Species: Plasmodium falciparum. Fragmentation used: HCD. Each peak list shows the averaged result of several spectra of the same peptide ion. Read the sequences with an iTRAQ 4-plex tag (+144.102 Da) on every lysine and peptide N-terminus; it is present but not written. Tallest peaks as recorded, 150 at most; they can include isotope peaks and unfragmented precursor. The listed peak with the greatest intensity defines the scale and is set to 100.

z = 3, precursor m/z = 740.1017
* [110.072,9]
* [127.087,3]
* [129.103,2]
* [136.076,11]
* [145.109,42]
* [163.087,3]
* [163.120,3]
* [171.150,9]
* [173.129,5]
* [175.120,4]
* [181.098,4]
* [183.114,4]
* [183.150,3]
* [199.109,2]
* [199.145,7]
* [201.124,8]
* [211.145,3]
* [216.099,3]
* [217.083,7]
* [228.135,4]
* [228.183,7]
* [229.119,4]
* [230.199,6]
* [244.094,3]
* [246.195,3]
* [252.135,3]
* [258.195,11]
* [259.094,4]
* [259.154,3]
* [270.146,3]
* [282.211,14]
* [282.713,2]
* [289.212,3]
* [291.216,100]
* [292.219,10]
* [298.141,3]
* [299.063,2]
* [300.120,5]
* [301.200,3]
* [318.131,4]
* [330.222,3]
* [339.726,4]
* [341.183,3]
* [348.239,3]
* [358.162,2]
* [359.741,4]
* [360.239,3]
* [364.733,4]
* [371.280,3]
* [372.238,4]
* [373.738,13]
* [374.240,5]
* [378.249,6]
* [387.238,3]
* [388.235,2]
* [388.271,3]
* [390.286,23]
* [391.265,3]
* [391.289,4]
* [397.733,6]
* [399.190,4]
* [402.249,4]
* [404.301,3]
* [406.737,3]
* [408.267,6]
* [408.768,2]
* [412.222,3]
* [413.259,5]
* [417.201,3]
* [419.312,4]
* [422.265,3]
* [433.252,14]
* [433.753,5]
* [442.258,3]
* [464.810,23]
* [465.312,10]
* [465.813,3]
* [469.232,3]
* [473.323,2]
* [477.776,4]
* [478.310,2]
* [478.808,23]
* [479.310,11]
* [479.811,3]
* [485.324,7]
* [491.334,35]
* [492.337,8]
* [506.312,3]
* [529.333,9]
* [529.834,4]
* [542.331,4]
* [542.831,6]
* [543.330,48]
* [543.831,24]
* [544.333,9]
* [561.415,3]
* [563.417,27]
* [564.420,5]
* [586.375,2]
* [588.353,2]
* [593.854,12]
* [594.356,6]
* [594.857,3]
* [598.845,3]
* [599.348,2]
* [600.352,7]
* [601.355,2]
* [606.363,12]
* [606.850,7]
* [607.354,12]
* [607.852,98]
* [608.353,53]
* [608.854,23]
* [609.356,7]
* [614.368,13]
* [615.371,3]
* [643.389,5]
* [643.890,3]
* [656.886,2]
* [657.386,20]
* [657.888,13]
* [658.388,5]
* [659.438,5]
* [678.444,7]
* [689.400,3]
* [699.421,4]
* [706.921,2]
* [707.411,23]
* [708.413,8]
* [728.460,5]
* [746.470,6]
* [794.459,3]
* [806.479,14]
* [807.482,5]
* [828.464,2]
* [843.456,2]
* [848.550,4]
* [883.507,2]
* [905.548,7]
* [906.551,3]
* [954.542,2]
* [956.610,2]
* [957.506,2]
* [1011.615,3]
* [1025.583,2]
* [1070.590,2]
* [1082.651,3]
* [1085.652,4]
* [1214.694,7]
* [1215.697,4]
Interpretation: IEKSPLEEVVVTDTVK
Match confidence: confident
Elemental formula: C91[13C]9H172N21[15N]3O31
Order not fixed by the main ion series: none
Peak annotations:
mz,ion
291.216,y1
607.852,b8²⁺
608.353,b8²⁺+i
543.330,b7²⁺
145.109,cleaved tag
491.334,y3
543.831,b7²⁺+i
608.854,b8²⁺+2i
707.411,y5
390.286,y2
478.808,b6²⁺
657.386,b9²⁺
806.479,y6
373.738,b4²⁺
657.888,b9²⁺+i
606.363,y4
258.195,b1
479.310,b6²⁺+i
292.219,y1+i
171.150,int. VV-CO
544.333,b7²⁺+2i
492.337,y3+i
708.413,y5+i
201.124,int. VT
905.548,y7
217.083,int. TD
199.145,int. VV
609.356,b8²⁺+3i
1214.694,b8
230.199,a1
746.470,b4
807.482,y6+i
658.388,b9²⁺+2i
413.259,b5-H2O²⁺
659.438,b3
728.460,b4-H2O
300.120,int. TDT-H2O
173.129,int. VT-CO
374.240,b4²⁺+i
259.094,int. EE
318.131,int. TDT
364.733,b4-H2O²⁺
1085.652,b7
183.114,int. VT-H2O
1215.697,b8+i
229.119,int. EV
402.249,int. EK
391.289,y2+i
598.845,b8-H2O²⁺
422.265,b5²⁺
689.400,y5-H2O
360.239,int. KS
387.238,b2
906.551,y7+i
479.811,b6²⁺+2i
417.201,int. VTDT
183.150,int. PL-CO
211.145,int. PL
469.232,int. PLEE
330.222,b3²⁺
358.162,int. EEV
599.348,b8-H2O²⁺+i
956.610,b6
473.323,y3-H2O
588.353,y4-H2O
706.921,b10²⁺